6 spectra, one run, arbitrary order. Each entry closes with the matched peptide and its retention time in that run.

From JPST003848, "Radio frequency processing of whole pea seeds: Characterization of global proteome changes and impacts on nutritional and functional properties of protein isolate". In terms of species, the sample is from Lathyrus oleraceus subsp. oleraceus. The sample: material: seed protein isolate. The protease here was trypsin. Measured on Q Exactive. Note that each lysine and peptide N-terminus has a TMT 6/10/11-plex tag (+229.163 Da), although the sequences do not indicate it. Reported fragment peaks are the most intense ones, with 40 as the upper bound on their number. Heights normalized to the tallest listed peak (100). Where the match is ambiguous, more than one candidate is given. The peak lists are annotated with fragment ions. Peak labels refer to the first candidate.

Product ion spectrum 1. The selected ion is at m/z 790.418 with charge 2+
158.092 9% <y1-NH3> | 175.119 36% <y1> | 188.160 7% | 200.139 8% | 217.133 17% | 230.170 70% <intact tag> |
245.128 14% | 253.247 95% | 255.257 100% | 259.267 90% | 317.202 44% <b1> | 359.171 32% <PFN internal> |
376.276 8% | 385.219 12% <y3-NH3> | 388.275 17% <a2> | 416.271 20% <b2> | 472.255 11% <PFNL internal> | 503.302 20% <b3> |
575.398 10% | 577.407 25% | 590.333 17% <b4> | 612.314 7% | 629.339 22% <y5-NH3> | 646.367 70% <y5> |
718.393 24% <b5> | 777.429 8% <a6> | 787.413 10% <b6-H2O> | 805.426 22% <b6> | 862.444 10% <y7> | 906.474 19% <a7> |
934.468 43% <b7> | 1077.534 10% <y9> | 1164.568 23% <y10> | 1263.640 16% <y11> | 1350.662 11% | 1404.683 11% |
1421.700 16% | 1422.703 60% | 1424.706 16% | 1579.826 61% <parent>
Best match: SVSSQSEPFNLR (prob. 0.99)
Elution time: 45.0 minutes

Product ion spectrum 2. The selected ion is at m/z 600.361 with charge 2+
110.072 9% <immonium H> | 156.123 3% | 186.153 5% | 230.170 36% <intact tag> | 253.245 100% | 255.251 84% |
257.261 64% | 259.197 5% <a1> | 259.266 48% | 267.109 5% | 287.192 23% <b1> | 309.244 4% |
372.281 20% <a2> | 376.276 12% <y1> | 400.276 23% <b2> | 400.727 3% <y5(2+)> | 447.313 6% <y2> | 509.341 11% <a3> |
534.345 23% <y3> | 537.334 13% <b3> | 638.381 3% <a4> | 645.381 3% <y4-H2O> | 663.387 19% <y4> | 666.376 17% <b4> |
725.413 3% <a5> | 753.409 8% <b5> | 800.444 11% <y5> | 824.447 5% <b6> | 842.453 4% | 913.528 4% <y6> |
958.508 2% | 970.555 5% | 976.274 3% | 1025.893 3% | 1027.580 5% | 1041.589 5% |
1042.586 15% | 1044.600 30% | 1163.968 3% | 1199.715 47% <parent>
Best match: GLHESAK (prob. 0.99)
Elution time: 19.3 minutes

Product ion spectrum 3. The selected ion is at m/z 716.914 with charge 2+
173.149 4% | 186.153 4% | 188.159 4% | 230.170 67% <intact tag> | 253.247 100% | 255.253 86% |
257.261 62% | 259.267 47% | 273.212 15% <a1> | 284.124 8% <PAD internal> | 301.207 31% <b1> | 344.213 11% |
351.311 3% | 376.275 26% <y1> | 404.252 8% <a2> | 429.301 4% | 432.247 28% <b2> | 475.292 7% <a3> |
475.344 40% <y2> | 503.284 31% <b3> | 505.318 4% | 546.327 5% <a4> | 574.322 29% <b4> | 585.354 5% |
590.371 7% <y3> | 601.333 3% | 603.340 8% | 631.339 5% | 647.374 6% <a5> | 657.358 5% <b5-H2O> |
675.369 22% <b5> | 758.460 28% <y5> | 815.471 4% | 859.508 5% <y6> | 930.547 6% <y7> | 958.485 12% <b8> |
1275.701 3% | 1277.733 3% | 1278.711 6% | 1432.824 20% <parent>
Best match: AMAATPADVK (prob. 0.99)
Elution time: 41.2 minutes

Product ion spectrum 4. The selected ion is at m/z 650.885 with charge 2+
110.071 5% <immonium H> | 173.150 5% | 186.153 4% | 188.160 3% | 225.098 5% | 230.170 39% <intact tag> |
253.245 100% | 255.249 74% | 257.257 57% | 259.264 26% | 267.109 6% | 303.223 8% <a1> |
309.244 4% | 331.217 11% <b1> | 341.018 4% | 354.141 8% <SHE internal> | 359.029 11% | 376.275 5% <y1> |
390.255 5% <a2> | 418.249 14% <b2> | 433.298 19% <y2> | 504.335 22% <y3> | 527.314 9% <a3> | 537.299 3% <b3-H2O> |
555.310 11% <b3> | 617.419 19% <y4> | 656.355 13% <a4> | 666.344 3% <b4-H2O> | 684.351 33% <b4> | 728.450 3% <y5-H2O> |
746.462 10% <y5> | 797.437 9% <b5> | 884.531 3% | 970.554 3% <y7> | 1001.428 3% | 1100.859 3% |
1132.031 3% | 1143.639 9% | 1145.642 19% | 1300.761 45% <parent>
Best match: TSHEIAGK (prob. 0.99)
Elution time: 22.6 minutes

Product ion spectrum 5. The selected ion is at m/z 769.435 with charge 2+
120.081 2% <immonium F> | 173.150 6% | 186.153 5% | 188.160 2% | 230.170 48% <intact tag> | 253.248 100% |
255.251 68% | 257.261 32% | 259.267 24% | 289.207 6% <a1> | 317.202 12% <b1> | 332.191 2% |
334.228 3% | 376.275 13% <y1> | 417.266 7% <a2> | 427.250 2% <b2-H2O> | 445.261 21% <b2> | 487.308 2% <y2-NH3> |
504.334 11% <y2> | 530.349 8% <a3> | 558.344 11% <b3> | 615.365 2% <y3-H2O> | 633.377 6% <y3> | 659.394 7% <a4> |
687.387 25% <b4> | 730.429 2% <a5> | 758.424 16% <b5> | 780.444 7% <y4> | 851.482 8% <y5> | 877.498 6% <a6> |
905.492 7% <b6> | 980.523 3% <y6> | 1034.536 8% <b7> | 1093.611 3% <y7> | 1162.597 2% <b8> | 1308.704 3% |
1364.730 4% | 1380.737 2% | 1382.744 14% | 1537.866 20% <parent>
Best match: SQLEAFEQK (prob. 0.99)
Elution time: 47.8 minutes

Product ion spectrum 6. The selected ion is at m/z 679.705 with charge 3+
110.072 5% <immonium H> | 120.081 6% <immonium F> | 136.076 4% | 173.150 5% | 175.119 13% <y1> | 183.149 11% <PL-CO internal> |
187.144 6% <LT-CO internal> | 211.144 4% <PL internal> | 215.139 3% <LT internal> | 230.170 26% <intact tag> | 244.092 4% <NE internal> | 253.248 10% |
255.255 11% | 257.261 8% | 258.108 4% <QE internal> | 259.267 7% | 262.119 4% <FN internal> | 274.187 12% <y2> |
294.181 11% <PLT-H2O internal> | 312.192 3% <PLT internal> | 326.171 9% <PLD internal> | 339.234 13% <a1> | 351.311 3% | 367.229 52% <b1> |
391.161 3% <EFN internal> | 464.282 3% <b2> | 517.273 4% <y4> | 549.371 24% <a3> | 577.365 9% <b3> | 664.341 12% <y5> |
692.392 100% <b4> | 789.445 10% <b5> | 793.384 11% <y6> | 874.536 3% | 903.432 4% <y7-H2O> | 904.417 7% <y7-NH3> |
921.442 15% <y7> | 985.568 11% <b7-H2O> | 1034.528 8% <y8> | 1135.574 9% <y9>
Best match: HPLDPLTIQEFNEVR (prob. 0.99)
Elution time: 58.4 minutes